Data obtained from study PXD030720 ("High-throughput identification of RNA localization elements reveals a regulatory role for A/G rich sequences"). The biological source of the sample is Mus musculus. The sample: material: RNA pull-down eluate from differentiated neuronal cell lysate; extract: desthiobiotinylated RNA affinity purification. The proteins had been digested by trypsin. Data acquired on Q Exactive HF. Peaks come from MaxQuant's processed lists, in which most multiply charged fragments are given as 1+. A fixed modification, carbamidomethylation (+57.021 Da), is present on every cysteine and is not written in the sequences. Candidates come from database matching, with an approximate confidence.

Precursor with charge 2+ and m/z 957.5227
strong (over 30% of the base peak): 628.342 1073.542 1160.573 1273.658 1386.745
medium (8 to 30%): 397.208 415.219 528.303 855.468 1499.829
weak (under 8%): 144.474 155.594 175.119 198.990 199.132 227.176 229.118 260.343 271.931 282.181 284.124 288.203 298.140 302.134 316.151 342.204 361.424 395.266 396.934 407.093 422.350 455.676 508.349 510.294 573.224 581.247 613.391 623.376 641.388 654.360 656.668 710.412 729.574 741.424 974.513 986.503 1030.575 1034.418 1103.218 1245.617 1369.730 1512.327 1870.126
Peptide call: LDSVLLLSSMNLPGGELR, probability 0.99
PTMs: none
Formula: C83H144N22O27S
Protein match: Exosome complex component RRP4 (Exosc2, Q8VBV3)
Residues: 104-121
Species: Mus musculus
Peak assignments: y1 = 175.119, y2 = 288.203, y6 = 628.342, y7 = 741.424, y8 = 855.468, y9 = 986.503, y10 = 1073.542, y11 = 1160.573, y12 = 1273.658, y13 = 1386.745, y14 = 1499.829, b2 = 229.118, b3 = 316.151, b4 = 415.219, b5 = 528.303, b6 = 641.388, b3-18 = 298.140, b4-18 = 397.208, b5-18 = 510.294, b6-18 = 623.376, a6 = 613.391, int. LL = 227.176, int. DSV-18 = 284.124, int. DSV = 302.134